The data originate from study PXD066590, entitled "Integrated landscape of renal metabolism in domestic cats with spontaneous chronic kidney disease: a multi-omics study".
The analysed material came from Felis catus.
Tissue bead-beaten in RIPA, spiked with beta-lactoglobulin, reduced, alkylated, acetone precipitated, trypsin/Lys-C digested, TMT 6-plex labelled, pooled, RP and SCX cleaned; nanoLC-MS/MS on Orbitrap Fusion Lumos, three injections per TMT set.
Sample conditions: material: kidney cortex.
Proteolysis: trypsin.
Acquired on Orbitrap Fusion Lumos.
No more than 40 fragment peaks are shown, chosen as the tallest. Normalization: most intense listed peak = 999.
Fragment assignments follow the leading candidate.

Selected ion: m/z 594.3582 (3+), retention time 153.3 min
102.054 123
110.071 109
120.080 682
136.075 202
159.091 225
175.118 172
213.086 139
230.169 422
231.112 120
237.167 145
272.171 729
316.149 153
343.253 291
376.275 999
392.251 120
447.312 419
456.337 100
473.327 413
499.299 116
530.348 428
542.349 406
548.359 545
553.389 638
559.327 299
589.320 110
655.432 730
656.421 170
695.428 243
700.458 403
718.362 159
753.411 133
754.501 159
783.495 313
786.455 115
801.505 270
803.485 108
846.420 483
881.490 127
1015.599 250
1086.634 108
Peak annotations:
y_1: 376.275
y_2: 447.312
y_3: 548.359
y_4: 695.428
y_6: 881.490
b_1: 343.253
b_3: 553.389
b_4: 700.458
b_5: 801.505
b_7: 1015.599
b_8: 1086.634
y_3-18: 530.348
b_5-18: 783.495
internal TVD: 316.149
immonium F: 120.080
tag ion: 230.169
Top candidate: [+229.1629]-LPIFTVDAFTAK[+229.1629] [99%]
Chemical formula: C80[13C]8H139N15[15N]2O21 | Calculated monoisotopic mass: 1780.0541 Da | Mass error: -0.7 ppm | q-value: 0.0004 | From protein: Phenazine biosynthesis like protein domain containing (PBLD, A0ABI7ZBV2) | Position in protein: 3-14 | Observed mass: 1780.053 Da